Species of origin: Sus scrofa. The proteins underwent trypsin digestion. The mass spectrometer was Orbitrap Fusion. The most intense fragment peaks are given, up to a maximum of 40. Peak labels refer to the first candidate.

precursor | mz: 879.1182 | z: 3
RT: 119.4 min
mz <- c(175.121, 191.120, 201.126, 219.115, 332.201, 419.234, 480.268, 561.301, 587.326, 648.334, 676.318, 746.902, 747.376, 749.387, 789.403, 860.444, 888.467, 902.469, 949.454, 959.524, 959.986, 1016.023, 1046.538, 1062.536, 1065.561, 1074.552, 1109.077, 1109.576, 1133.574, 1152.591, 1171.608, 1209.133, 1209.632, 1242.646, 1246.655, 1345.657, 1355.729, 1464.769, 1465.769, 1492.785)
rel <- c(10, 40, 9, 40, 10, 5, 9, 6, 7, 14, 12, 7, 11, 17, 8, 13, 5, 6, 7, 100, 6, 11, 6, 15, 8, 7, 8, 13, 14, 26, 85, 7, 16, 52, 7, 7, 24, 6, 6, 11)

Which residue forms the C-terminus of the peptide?
R, arginine.

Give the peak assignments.
y1+ +R at 175.121, y5+ at 561.301, y6+ +S at 648.334, y7+ +T at 749.387, y9+ +PL at 959.524, y9++ at 480.268, y10+ +D at 1074.552, y11+ +P at 1171.608, y12+ +A at 1242.646, y13+ +L at 1355.729, y14+ +H at 1492.785, y14++ at 746.902, y18++ at 1016.023, y19++ +V at 1065.561, y20++ +S at 1109.077, y21++ +S at 1152.591, y22++ +I at 1209.133, b2+ +AF at 219.115, b3+ +I at 332.201, b4+ +S at 419.234, b13+ at 1464.769, b6-H2O+ at 587.326, a2+ at 191.120, int(IS) at 201.126, y20++ M+1 at 1109.576, y22++ M+1 at 1209.632, b13+ M+1 at 1465.769

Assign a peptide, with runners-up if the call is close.
AFISSVLDYFHLAPDPLTSTLGDR (0.99)

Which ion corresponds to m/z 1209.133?
m/z 1209.133, ion y22++, the last 22 residues (ISSVLDYFHLAPDPLTSTLGDR), charge 2+.

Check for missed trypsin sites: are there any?
No site was missed.

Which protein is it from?
Collagen alpha-5(VI) chain (COL6A5, A0A8D1H7U8), residues 2302 to 2325; the same sequence is also encoded elsewhere (other genes: 5).